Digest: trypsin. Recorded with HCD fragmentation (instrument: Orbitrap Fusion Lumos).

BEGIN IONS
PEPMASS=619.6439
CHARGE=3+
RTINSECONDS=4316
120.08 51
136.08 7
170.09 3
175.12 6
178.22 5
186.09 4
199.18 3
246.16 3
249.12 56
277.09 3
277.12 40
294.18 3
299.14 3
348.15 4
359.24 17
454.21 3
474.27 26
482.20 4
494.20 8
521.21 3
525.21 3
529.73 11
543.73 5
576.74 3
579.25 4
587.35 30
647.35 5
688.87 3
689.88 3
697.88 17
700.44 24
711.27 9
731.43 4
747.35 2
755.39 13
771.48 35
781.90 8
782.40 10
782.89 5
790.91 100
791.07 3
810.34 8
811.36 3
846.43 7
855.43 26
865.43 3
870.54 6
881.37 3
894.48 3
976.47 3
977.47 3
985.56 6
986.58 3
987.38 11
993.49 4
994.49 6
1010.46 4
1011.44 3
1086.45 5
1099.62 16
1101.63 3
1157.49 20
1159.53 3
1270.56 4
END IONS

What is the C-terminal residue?
Arginine, written R.

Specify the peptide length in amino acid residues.
17 residues.

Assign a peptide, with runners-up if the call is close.
FEADTGHNDVALLDLAR [confident, 99%]

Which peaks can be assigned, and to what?
m/z 120.08: imm F
m/z 175.12: y1+
m/z 246.16: y2+
m/z 249.12: a2+
m/z 277.12: b2+
m/z 294.18: y5++
m/z 348.15: b3+
m/z 359.24: y3+
m/z 474.27: y4+
m/z 494.20: b9++
m/z 543.73: b10++
m/z 579.25: b11++
m/z 587.35: y5+
m/z 647.35: y12++
m/z 688.87: y13-H2O++
m/z 697.88: y13++
m/z 700.44: y6+
m/z 755.39: y14++
m/z 771.48: y7+
m/z 781.90: y15-H2O++
m/z 782.40: y15-NH3++
m/z 790.91: y15++
m/z 846.43: y16-H2O++
m/z 855.43: y16++
m/z 870.54: y8+
m/z 985.56: y9+
m/z 987.38: b9+
m/z 1086.45: b10+
m/z 1099.62: y10+
m/z 1157.49: b11+
m/z 1270.56: b12+

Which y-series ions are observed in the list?
y1, y2, y3, y4, y5, y6, y7, y8, y9, y10, y12, y13, y14, y15 and y16.

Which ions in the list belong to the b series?
b2, b3, b9, b10, b11 and b12.